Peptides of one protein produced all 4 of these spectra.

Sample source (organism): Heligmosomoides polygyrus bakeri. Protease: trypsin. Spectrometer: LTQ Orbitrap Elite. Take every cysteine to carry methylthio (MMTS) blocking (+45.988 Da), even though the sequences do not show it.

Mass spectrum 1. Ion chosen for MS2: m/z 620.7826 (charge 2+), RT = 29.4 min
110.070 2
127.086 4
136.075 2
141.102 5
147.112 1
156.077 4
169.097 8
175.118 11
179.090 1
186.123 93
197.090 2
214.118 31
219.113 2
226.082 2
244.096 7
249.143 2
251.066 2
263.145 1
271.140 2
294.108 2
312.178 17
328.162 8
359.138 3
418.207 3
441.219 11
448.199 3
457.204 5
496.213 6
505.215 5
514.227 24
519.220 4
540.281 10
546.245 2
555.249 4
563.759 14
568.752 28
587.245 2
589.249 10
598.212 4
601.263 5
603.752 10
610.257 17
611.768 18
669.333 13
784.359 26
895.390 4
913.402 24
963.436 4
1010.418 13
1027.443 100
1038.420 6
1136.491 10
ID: NVNEDEVQ(deam)HR
Confidence: 99%
Fragment annotation: 175.118 (y1 +R) | 312.178 (y2 +H) | 441.219 (y3 +Q(deam)) | 669.333 (y5 +EV) | 784.359 (y6 +D) | 913.402 (y7 +E) | 1027.443 (y8 +N) | 514.227 (y8++) | 563.759 (y9++ +V) | 214.118 (b2 +NV) | 328.162 (b3 +N) | 457.204 (b4 +E) | 895.390 (y7-H2O) | 448.199 (y7-H2O++) | 1010.418 (y8-NH3) | 505.215 (y8-H2O++) | 555.249 (y9-NH3++) | 197.090 (b2-NH3) | 186.123 (a2) | 110.070 (Imm-H)

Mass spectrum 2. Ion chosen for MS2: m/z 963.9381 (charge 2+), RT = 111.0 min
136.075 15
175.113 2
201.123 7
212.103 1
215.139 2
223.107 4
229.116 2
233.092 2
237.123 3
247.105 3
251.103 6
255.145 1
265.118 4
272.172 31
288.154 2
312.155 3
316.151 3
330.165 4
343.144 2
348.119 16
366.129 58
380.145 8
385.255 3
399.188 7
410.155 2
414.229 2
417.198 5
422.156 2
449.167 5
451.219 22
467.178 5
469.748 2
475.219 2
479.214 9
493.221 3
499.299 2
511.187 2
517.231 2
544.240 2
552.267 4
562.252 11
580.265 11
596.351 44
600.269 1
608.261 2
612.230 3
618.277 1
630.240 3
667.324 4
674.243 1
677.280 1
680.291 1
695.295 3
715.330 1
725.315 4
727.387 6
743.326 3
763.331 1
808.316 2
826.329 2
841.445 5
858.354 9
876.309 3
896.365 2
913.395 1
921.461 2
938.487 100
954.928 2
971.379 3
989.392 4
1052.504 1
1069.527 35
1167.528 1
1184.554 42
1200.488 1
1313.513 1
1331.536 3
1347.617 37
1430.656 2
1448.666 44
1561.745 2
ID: YSDITYDMPNMPNIPR
Confidence: 99%
Fragment annotation: 272.172 (y2 +PR) | 385.255 (y3 +I) | 499.299 (y4 +N) | 596.351 (y5 +P) | 727.387 (y6 +M) | 938.487 (y8 +PN) | 469.748 (y8++) | 1069.527 (y9 +M) | 1184.554 (y10 +D) | 1347.617 (y11 +Y) | 1448.666 (y12 +T) | 1561.745 (y13 +I) | 251.103 (b2 +YS) | 366.129 (b3 +D) | 479.214 (b4 +I) | 580.265 (b5 +T) | 743.326 (b6 +Y) | 858.354 (b7 +D) | 989.392 (b8 +M) | 1200.488 (b10 +PN) | 1331.536 (b11 +M) | 255.145 (y2-NH3) | 921.461 (y8-NH3) | 1052.504 (y9-NH3) | 1167.528 (y10-NH3) | 1430.656 (y12-H2O) | 233.092 (b2-H2O) | 348.119 (b3-H2O) | 562.252 (b5-H2O) | 725.315 (b6-H2O) | 971.379 (b8-H2O) | 1313.513 (b11-H2O) | 223.107 (a2) | 451.219 (a4) | 552.267 (a5) | 715.330 (a6) | 954.928 (precursor-H2O++) | 201.123 (DI-CO internal) | 212.103 (PN internal) | 215.139 (IT internal) | 229.116 (DI internal) | 237.123 (TY-CO internal) | 265.118 (TY internal) | 312.155 (DIT-H2O internal) | 316.151 (SDI internal) | 330.165 (DIT internal) | 343.144 (MPN internal) | 380.145 (TYD internal) | 417.198 (SDIT internal) | 511.187 (TYDM internal) | 667.324 (PNMPNI internal) | 136.075 (Imm-Y)

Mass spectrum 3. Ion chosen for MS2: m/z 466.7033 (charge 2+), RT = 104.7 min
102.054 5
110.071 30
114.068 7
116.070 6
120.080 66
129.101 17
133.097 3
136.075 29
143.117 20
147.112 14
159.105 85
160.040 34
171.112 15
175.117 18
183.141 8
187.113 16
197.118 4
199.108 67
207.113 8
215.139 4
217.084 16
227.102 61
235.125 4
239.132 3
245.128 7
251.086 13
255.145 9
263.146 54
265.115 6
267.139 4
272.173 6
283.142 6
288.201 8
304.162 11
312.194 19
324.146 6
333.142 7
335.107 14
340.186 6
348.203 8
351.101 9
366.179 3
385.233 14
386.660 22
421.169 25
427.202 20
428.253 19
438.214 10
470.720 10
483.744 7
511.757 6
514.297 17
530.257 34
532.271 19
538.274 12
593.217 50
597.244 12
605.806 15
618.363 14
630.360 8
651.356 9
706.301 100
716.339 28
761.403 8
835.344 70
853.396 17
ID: PELGDCPR
Confidence: 99%
Fragment annotation: 175.117 (y1 +R) | 272.173 (y2 +P) | 421.169 (y3 +C) | 593.217 (y5 +GD) | 706.301 (y6 +L) | 835.344 (y7 +E) | 227.102 (b2 +PE) | 340.186 (b3 +L) | 255.145 (y2-NH3) | 199.108 (a2) | 312.194 (a3) | 102.054 (Imm-E)

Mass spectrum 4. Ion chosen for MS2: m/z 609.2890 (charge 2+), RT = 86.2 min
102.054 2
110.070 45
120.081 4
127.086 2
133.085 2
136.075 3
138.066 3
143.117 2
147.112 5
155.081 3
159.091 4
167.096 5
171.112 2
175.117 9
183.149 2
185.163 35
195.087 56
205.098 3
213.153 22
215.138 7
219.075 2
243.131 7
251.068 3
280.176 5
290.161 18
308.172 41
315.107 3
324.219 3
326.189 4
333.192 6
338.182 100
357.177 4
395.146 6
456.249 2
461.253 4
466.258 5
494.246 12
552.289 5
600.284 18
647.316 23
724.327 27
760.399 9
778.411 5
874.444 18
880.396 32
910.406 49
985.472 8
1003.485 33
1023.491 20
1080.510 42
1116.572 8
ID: HGIWN(deam)GVDYR
Confidence: 85%
Fragment annotation: 175.117 (y1 +R) | 338.182 (y2 +Y) | 724.327 (y6) | 910.406 (y7 +W) | 1023.491 (y8 +I) | 1080.510 (y9 +G) | 195.087 (b2 +HG) | 308.172 (b3 +I) | 494.246 (b4 +W) | 880.396 (b8) | 290.161 (b3-H2O) | 280.176 (a3) | 466.258 (a4) | 600.284 (precursor-H2O++) | 143.117 (GI-CO internal) | 171.112 (GI internal) | 110.070 (Imm-H) | 136.075 (Imm-Y) | 159.091 (Imm-W)

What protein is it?
PHA domain (php-1, G3C8V5).

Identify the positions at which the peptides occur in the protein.
YSDITYDMPNMPNIPR (101-116), HGIWNGVDYR (120-129), PELGDCPR (159-166), NVNEDEVQHR (206-215).

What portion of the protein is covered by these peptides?
Coverage = 44/252 residues = 17%.